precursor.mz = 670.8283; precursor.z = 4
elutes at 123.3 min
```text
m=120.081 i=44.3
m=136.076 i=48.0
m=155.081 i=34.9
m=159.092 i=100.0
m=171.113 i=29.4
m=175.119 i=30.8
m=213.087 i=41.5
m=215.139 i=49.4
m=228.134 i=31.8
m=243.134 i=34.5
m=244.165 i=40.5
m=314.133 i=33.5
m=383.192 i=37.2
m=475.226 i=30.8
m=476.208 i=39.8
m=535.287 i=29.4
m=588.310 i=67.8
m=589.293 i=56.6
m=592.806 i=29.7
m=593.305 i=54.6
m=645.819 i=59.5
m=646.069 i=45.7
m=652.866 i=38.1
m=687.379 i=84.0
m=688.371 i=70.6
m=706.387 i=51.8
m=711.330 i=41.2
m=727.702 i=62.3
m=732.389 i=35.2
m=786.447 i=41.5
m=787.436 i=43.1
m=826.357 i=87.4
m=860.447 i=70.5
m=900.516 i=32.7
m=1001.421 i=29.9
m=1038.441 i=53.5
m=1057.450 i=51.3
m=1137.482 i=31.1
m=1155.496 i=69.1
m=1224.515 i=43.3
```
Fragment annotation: none made
ID: unassigned
Neutral mass: 2679.284 Da

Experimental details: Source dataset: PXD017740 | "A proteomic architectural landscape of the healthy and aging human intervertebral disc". Organism: Homo sapiens. Conditions of this sample: material: intervertebral disc; extract: 4M guanidine hydrochloride extract, tryptic peptides; fraction: high pH reversed-phase fraction 2. Digested with trypsin. These are HCD spectra acquired on Orbitrap Fusion Lumos.